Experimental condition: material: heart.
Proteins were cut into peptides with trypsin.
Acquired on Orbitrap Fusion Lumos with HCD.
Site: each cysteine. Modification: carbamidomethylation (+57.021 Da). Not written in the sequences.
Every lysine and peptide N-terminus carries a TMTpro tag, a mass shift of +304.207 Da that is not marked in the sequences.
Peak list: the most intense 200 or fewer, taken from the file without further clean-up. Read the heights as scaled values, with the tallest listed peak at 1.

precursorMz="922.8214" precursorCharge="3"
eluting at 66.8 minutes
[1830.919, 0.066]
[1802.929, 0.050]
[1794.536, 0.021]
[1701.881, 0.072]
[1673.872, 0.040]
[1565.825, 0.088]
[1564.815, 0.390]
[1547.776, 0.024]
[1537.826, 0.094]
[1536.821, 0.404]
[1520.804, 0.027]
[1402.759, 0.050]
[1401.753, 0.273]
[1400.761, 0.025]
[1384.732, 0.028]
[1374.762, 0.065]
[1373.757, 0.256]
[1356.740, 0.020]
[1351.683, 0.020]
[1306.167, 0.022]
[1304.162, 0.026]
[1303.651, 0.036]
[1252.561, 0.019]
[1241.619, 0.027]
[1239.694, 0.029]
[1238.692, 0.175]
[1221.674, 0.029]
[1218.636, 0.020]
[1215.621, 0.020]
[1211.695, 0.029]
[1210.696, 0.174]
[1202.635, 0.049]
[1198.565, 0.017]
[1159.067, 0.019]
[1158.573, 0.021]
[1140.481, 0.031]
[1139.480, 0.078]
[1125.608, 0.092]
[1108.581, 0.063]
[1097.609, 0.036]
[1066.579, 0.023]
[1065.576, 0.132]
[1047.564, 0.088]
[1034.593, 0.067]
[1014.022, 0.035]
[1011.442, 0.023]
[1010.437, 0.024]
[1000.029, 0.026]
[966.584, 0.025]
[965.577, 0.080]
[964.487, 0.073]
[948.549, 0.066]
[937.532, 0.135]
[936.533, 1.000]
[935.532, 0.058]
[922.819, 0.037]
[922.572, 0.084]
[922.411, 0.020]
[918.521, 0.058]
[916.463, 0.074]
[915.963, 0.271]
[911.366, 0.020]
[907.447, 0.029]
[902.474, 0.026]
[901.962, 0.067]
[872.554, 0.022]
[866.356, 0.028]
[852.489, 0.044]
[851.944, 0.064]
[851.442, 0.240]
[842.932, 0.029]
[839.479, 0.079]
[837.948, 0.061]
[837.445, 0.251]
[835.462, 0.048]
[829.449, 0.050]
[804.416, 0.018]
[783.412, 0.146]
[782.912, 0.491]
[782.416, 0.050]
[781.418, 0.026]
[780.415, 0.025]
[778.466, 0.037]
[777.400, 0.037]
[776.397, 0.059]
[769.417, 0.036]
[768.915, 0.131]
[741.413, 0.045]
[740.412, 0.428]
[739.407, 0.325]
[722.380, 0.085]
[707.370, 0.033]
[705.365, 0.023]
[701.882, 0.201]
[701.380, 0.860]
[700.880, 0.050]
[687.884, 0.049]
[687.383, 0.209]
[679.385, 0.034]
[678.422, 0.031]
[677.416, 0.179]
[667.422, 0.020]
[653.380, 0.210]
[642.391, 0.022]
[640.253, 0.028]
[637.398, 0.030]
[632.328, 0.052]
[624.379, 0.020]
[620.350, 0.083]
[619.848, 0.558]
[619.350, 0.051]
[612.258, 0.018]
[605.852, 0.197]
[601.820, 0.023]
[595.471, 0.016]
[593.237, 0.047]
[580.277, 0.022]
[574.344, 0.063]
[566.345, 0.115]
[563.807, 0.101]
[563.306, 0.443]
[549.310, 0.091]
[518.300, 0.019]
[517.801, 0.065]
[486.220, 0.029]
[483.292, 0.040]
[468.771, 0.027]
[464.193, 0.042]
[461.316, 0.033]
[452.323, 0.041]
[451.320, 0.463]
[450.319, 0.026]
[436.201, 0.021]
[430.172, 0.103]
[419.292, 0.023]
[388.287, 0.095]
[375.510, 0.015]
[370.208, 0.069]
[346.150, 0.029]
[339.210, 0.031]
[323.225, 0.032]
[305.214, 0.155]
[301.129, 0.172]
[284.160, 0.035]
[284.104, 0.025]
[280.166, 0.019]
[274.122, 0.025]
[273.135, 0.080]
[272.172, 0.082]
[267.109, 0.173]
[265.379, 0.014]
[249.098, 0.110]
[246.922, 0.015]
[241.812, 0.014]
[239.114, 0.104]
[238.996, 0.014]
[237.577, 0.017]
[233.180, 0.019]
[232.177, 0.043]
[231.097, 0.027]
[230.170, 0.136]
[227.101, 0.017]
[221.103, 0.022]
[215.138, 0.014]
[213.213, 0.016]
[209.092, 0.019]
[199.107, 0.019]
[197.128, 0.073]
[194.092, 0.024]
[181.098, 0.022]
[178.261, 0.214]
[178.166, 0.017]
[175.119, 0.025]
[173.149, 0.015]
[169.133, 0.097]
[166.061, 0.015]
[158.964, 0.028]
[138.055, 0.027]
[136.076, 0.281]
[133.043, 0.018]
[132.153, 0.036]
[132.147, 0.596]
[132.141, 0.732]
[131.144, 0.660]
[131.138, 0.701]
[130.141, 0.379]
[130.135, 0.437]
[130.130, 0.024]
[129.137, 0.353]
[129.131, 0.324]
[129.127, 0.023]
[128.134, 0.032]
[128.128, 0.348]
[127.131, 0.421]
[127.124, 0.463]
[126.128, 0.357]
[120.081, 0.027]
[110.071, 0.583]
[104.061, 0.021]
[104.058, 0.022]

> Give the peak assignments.
451.320 is y(1), 566.345 is y(2), 653.380 is y(3), 740.412 is y(4), 839.479 is y(5), 936.533 is y(6), 468.771 is y(6)(2+), 1065.576 is y(7), 1202.635 is y(8), 601.820 is y(8)(2+), 461.316 is b(1), 624.379 is b(2), 739.407 is b(3), 370.208 is b(3)(2+), 852.489 is b(4), 965.577 is b(5), 483.292 is b(5)(2+), 1125.608 is b(6), 563.306 is b(6)(2+), 1238.692 is b(7), 619.848 is b(7)(2+), 1401.753 is b(8), 701.380 is b(8)(2+), 1564.815 is b(9), 782.912 is b(9)(2+), 1701.881 is b(10), 851.442 is b(10)(2+), 1830.919 is b(11), 915.963 is b(11)(2+), 964.487 is b(12)(2+), 1014.022 is b(13)(2+), 1158.573 is b(16)(2+), 918.521 is y(6)-H2O, 1047.564 is y(7)-H2O, 722.380 is b(3)-NH3, 835.462 is b(4)-NH3, 948.549 is b(5)-NH3, 1108.581 is b(6)-NH3, 1221.674 is b(7)-NH3, 1384.732 is b(8)-NH3, 842.932 is b(10)-NH3(2+), 907.447 is b(11)-NH3(2+), 1097.609 is a(6), 1210.696 is a(7), 1373.757 is a(8), 1536.821 is a(9), 1673.872 is a(10), 1802.929 is a(11), 922.819 is precursor(3+), 169.133 is int(PV-CO), 197.128 is int(PV), 199.107 is int(EP-CO), 209.092 is int(EP-H2O), 227.101 is int(EP), 239.114 is int(HE-CO), 249.098 is int(HE-H2O), 267.109 is int(HE), 273.135 is int(YH-CO), 274.122 is int(LC), 284.160 is int(PVS), 301.129 is int(YH), 430.172 is int(YHE), 464.193 is int(YYH), 486.220 is int(PVSSD), 593.237 is int(YYHE), 110.071 is imm. H, 133.043 is imm. C(cam), 136.076 is imm. Y, 305.214 is whole tag, 126.128 is tag reporter, 127.124 is tag reporter, 127.131 is tag reporter, 128.128 is tag reporter, 128.134 is tag reporter, 129.127 is tag reporter, 129.131 is tag reporter, 129.137 is tag reporter, 130.130 is tag reporter, 130.135 is tag reporter, 130.141 is tag reporter, 131.138 is tag reporter, 131.144 is tag reporter, 132.141 is tag reporter, 132.147 is tag reporter, 132.153 is tag reporter, 452.323 is y(1) 13C, 563.807 is b(6)(2+) 13C, 620.350 is b(7)(2+) 13C, 701.882 is b(8)(2+) 13C, 741.413 is y(4) 13C, 783.412 is b(9)(2+) 13C, 851.944 is b(10)(2+) 13C, 916.463 is b(11)(2+) 13C, 937.532 is y(6) 13C, 966.584 is b(5) 13C, 1066.579 is y(7) 13C, 1159.067 is b(16)(2+) 13C, 1211.695 is a(7) 13C, 1239.694 is b(7) 13C, 1374.762 is a(8) 13C, 1402.759 is b(8) 13C, 1537.826 is a(9) 13C, 1565.825 is b(9) 13C

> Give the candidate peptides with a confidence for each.
RYDLLCLYYHEPVSSDK
P(correct): 99%
Runners-up: none

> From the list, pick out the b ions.
b1, b2, b3, b4, b5, b6, b7, b8, b9, b10, b11, b12, b13 and b16.